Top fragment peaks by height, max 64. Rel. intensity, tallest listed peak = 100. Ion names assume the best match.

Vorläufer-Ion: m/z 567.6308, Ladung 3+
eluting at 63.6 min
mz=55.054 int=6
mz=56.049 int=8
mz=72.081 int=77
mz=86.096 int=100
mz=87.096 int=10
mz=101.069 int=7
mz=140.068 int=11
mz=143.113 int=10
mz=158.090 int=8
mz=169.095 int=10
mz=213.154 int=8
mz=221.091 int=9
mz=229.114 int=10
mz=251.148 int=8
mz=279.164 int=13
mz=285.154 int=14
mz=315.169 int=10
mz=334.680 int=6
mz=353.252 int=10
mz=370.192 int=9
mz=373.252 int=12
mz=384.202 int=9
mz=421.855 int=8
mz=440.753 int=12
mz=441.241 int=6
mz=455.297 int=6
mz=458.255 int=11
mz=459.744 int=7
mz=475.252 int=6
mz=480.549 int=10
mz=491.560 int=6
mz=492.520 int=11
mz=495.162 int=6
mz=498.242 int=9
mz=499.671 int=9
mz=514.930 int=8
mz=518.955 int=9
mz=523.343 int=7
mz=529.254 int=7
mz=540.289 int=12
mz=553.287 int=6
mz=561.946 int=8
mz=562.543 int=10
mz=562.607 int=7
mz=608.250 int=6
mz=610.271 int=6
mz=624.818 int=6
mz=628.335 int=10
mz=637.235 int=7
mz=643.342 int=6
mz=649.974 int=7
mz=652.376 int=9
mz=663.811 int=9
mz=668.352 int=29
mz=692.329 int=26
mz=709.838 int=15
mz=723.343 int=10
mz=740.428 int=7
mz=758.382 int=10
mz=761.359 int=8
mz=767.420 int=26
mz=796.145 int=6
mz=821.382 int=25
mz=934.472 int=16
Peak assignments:
y3 +VVR: 373.252
y6 +GM[+15.9949]D: 692.329
y7 +E: 821.382
y8 +L: 934.472
b5: 540.289
b6 +Q: 668.352
b6++: 334.680
b7 +V: 767.420
b8++ +L: 440.753
y1-NH3: 158.090
prec-NH3+++: 561.946
internal-GQV: 285.154
imm(V): 72.081
imm(L/I): 86.096
Leading candidate: HVVFGQVLEGM[+15.9949]DVVR, 90%
Calculated mass: 1699.8716 Da | Error: -0.6 ppm | Explained intensity: 47% | Protein match: Peptidyl-prolyl cis-trans isomerase (L484_017475, W9QW97) | Precursor neutral mass: 1699.871 Da | Residues the ladder does not order: H1-G5, G10-D12, V13-R15

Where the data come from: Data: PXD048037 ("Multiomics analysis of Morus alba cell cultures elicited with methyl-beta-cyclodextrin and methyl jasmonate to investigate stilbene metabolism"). The sample derives from Morus alba. Morus alba cell suspension cultures were elicited with methyl-beta-cyclodextrin plus methyl jasmonate to study stilbene biosynthesis. Elicited and control cultures were sampled over a time course, and label-free proteomics was run at 24, 48 and 72 hours alongside RNA-seq used to reannotate the genome. Experimental condition: material: suspension culture cells; extract: total protein, phenol extraction, tryptic digest. Proteins were subjected to digestion with trypsin. The measurements used 6550 iFunnel Q-TOF LC/MS as the mass spectrometer and CID for fragmentation.